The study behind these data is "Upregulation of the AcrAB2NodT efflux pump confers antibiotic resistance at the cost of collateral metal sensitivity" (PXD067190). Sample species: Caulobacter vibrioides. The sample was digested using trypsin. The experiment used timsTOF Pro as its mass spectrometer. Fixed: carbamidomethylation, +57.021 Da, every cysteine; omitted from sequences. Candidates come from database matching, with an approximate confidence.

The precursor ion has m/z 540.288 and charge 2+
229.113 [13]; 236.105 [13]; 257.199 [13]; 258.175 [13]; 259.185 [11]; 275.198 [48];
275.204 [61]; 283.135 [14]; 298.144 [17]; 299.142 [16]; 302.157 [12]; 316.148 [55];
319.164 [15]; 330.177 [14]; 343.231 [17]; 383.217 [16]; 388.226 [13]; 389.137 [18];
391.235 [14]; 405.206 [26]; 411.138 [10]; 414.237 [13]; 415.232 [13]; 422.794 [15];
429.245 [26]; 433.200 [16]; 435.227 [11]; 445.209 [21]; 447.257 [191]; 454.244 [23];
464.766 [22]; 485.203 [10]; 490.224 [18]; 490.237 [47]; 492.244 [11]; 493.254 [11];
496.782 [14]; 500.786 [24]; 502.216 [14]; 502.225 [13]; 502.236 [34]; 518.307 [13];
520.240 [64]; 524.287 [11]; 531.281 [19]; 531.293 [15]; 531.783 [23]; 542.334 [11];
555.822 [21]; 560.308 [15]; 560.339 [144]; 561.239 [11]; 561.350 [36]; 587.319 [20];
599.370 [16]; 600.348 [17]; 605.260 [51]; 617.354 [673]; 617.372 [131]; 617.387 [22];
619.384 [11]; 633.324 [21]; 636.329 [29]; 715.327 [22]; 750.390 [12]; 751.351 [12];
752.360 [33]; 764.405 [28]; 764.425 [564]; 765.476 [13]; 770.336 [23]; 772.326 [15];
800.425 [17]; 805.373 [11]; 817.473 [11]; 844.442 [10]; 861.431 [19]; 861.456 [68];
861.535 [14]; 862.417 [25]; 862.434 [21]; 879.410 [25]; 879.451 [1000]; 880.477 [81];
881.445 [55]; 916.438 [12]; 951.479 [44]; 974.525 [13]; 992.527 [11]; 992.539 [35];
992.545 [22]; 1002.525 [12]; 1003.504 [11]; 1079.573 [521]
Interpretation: SLDFGIGDKK
Estimated confidence: 99%
Elemental formula: C48H78N12O16 | Calculated monoisotopic mass: 1078.5659 Da | Explained intensity: 71% | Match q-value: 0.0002 | Source protein: Phosphonates ABC transporter, periplasmic phosphonates-binding protein (CC_0362, Q9AB69) | Taxon: Caulobacter vibrioides
Ions assigned: 257.199 [y2-H2O] | 275.204 [y2] | 298.144 [b3-H2O] | 316.148 [b3] | 414.237 [internal IGDK] | 429.245 [y4-H2O] | 445.209 [b4-H2O] | 447.257 [y4] | 492.244 [a5] | 496.782 [y9 2+] | 502.225 [b5-H2O] | 520.240 [b5] | 531.281 [parent-H2O 2+] | 531.783 [parent-NH3 2+] | 542.334 [y5-H2O] | 560.339 [y5] | 617.354 [y6] | 633.324 [b6] | 764.425 [y7] | 805.373 [b8] | 861.456 [y8-H2O] | 862.434 [y8-NH3] | 879.451 [y8] | 916.438 [b9-NH3] | 974.525 [y9-H2O] | 992.539 [y9] | 1079.573 [parent]